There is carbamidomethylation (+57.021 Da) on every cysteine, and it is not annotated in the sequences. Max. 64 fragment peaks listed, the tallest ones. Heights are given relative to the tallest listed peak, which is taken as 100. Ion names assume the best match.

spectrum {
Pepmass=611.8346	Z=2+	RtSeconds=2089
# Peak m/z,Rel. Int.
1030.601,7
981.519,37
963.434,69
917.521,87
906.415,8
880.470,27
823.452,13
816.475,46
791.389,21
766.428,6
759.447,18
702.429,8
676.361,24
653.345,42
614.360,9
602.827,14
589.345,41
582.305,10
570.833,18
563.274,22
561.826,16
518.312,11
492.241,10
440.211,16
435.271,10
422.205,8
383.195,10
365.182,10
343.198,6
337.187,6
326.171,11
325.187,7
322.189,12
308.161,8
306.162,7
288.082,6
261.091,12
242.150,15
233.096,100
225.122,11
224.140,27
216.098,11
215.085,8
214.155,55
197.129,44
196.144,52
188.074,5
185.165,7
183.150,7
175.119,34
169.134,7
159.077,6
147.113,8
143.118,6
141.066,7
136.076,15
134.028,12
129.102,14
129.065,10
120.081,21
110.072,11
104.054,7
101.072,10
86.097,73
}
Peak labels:
175.119	y1 +R
322.189	y2 +F
435.271	y3 +L
582.305	y4 +M[Oxidation]
653.345	y5 +A
766.428	y6 +I
823.452	y7 +G
880.470	y8 +G
981.519	y9 +T
242.150	b2 +QL
343.198	b3 +T
518.312	y4-CH4SO
589.345	y5-CH4SO
702.429	y6-CH4SO
759.447	y7-CH4SO
816.475	y8-CH4SO
917.521	y9-CH4SO
1030.601	y10-CH4SO
224.140	b2-H2O
225.122	b2-NH3
325.187	b3-H2O
326.171	b3-NH3
383.195	b4-NH3
440.211	b5-NH3
101.072	a1
214.155	a2
602.827	precursor-H2O++
216.098	internal TGG
86.097	Imm-L/I
104.054	Imm-M
120.081	Imm-F
Shortlist:
1. QLTGGIAM[Oxidation]LFR (0.99)
Precursor mass error: +0.5 ppm
Intensity explained: 55%
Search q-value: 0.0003
Measured neutral mass: 1221.655 Da
Stretches of unproven order: Q1-L2

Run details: The biological material was derived from Trichuris suis. Peptides were generated by digestion with trypsin. Data were collected on Q Exactive.